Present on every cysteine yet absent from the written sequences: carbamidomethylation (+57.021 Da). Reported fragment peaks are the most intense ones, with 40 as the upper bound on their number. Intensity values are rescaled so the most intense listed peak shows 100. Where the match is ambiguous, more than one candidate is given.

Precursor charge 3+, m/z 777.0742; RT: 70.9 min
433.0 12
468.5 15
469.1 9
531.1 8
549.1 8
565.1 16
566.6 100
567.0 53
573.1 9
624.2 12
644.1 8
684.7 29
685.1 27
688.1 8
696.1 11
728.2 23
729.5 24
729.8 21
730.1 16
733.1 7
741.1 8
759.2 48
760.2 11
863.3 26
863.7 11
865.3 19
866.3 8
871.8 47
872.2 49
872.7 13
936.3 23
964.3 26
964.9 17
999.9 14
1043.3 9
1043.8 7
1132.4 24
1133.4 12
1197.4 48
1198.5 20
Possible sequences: {"AATSAGKPWVLDPVAHYATAFR": "near certain"}
Precursor error: -0.3 ppm
Matched intensity: 52%
Bonds covered: 10 of 21
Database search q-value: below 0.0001
Peak labels: 565.1 (y5+); 566.6 (y10++); 624.2 (y11++ or y16+++); 688.1 (b14-H2O++); 696.1 (y19+++); 728.2 (y6+); 730.1 (y13++); 733.1 (b15++); 865.3 (y7+); 866.3 (y7+ 13C); 872.2 (y15++); 936.3 (y8+); 964.3 (y17++); 999.9 (y18++); 1043.3 (y19++); 1132.4 (y10+); 1133.4 (y10+ 13C); 1197.4 (b12+); 1198.5 (b12+ 13C)

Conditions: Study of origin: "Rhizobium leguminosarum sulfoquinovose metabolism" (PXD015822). The sample originates from Rhizobium cf. leguminosarum. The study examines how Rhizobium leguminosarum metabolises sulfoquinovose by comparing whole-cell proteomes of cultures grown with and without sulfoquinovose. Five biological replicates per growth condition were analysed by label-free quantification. Sample details: material: whole cell lysate; treatment: sulfoquinovose. Digestion protease: trypsin. Instrument and fragmentation method: LTQ Orbitrap Elite, CID. Expect fragment mass errors of up to 0.5 m/z.